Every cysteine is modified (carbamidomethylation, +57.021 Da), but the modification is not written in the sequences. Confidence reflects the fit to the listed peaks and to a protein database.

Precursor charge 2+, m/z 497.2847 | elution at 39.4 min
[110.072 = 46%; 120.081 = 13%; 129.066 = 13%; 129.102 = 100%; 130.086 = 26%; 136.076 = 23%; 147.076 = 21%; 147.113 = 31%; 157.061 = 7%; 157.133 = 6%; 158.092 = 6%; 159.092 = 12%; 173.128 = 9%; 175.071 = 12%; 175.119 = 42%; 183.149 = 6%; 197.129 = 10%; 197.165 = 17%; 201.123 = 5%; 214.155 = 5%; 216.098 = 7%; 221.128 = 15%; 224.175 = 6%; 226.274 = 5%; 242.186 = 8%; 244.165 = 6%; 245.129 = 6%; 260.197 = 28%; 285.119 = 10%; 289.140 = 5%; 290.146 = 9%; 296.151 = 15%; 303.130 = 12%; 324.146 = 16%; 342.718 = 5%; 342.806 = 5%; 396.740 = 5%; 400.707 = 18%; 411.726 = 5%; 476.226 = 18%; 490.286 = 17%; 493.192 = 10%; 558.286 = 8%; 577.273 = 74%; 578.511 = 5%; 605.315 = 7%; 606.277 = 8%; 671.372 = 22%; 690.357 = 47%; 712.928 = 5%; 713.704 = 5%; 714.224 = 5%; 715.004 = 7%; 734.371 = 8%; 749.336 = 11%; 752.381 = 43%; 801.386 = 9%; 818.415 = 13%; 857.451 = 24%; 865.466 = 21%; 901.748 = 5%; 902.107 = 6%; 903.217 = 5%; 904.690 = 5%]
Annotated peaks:
- 147.113: y1 +K
- 260.197: y2 +I
- 490.286: y4 +TE
- 605.315: y5 +D
- 752.381: y6 +F
- 865.466: y7 +I
- 242.186: b2 +KI
- 734.371: b6
- 129.102: y1-H2O
- 130.086: y1-NH3
- 224.175: b2-H2O
- 493.192: int. FDTE
- 120.081: imm(F)
Ranking:
1. KIFDTEIK (0.99)
Elemental formula: C46H76N10O14 | Error: +0.6 ppm | Matched intensity: 32% | Bonds covered: 6 of 7 | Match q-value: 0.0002 | Protein match: Polyadenylate-binding protein (A0A0F7ST56) | Position in protein: 392-399 | Observed mass: 992.555 Da
Another precursor seems to contribute: SSQITWDR, 2+, precursor 496.74. Ions: b2 175.071, y1 175.119, y2 290.146, b3 303.130, y3 476.226, y4 577.273, y5 690.357, y6 818.415

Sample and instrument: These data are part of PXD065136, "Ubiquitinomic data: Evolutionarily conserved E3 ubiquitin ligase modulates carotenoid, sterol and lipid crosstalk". Sample organism: Phaffia rhodozyma. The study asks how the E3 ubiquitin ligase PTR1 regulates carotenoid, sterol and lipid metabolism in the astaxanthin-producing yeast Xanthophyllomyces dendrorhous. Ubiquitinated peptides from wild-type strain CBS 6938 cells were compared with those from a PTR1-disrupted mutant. Sample details: strain: CBS 6938; genotype: wild type; material: cells; time: 12 h culture; extract: K-ε-GG ubiquitin remnant peptide enrichment. For digestion, trypsin was used. Spectra were acquired by HCD fragmentation; the instrument was Q Exactive HF-X.